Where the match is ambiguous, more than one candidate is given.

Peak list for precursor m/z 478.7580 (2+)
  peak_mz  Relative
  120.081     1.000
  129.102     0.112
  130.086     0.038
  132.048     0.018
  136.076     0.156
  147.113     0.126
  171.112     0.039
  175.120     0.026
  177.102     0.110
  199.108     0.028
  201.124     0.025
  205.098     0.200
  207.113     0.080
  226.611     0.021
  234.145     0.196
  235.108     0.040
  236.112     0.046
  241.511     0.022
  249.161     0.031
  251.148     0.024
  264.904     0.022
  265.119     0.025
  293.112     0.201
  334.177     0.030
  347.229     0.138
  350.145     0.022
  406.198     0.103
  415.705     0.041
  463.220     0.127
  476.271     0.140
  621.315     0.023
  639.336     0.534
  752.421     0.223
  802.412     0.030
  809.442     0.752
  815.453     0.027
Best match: FGIYEISK - 99%
Formula: C46H69N9O13; Calculated monoisotopic mass: 955.5015 Da; Matched intensity: 89%; Bonds covered: 7 of 7; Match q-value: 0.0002; From protein: Mitochondrial dicarboxylate carrier (LOC113492156, A0A7E5VAI9); Residues: 104-111
Fragment annotation: 120.081: immonium F; 809.442: y7; 639.336: y5; 752.421: y6; 293.112: int YE; 205.098: b2; 234.145: y2; 136.076: immonium Y; 476.271: y4; 347.229: y3; 463.220: int GIYE; 147.113: y1; 129.102: y1-H2O; 177.102: a2; 406.198: int IYE; 171.112: int GI; 130.086: y1-NH3; 334.177: int GIY; 265.119: int YE-CO; 201.124: int IS

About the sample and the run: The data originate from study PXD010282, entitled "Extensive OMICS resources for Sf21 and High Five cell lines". Organisms in this study: Spodoptera frugiperda and Trichoplusia ni. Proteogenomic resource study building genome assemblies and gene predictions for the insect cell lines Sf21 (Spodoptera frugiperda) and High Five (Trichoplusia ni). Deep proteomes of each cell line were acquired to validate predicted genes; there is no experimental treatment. Sample details: strain: High Five; material: cells; extract: tryptic peptides, high pH reversed-phase prefractionated; method: MaxQuant Andromeda peak list, HCD FTMS. Digestion protease: trypsin. The software merged each recognised isotope cluster into one peak at charge 1.